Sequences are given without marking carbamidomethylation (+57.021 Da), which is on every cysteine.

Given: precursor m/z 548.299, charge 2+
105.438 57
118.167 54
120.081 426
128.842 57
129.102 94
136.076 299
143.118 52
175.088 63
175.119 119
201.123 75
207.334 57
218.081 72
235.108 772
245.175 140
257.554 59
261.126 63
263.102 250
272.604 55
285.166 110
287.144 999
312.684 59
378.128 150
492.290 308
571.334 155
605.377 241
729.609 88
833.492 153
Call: DFDLILFGR, probability 98%
PTMs: none
Calculated mass: 1094.5760 Da
Matched intensity: 48%
Bond coverage: 5 of 8
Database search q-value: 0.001
Protein: 5-dehydro-2-deoxygluconokinase (iolC, A0AAE6ISK2)
Residues whose order the peaks leave open: D1-F2, L6-G8
Ion assignments:
- imm F, 120.081
- y1, 175.119
- a2, 235.108
- b2, 263.102
- b3, 378.128
- y4, 492.290
- y5, 605.377
- y7, 833.492

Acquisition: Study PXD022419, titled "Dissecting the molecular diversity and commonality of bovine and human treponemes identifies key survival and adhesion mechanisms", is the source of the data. The peptides come from proteins digested with trypsin. For these measurements the instrument was Q Exactive.